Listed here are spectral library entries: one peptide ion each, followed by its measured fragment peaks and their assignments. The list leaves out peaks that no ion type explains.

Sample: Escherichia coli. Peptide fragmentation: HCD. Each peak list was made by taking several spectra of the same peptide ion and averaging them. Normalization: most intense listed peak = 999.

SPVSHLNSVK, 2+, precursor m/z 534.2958
129.102	633	y1-H2O
130.086	495	y1-NH3
147.113	708	y1
157.097	866	a2
169.133	318	internal-PV-CO
185.092	823	b2
197.128	204	internal-PV
225.098	149	internal-SH
246.181	96	y2
251.150	86	internal-HL
266.149	255	b3-H2O
284.160	297	b3
333.214	102	y3
338.182	119	internal-SHL
349.204	97	y6++
353.182	95	b4-H2O
371.193	95	b4
392.720	164	y7++
442.254	98	y8++
447.255	283	y4
490.240	121	b5-H2O
490.781	340	y9++
525.292	89	precursor-H2O++
560.340	322	y5
621.330	140	b6
697.399	394	y6
735.377	106	b7
784.431	999	y7
804.399	144	b8-H2O
822.409	154	b8
883.499	384	y8
903.466	103	b9-H2O
Certainty: high

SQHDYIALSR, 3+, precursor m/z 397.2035
84.045	78	imm. Q-NH3
86.097	999	imm. L/I
88.040	36	imm. D
101.071	42	imm. Q
110.072	158	imm. H
112.087	33	imm. R-NH3
136.076	335	imm. Y
158.092	69	y1-NH3
173.128	73	internal-LS-CO
175.119	266	y1
201.123	47	internal-LS
245.124	85	y2-NH3
253.093	110	internal-HD
262.150	171	y2
375.236	208	y3
416.156	32	internal-HDY
446.273	452	y4
468.184	168	b4
603.252	54	a5
631.247	129	b5
Certainty: high

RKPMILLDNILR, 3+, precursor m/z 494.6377
175.120	487	y1
288.204	160	y2
313.695	230	b5++
401.289	100	y3
513.299	249	b4
515.332	578	y4
598.388	285	a5
626.383	588	b5
630.359	999	y5
711.473	149	a6
739.467	302	b6
743.443	965	y6
856.528	488	y7
Certainty: high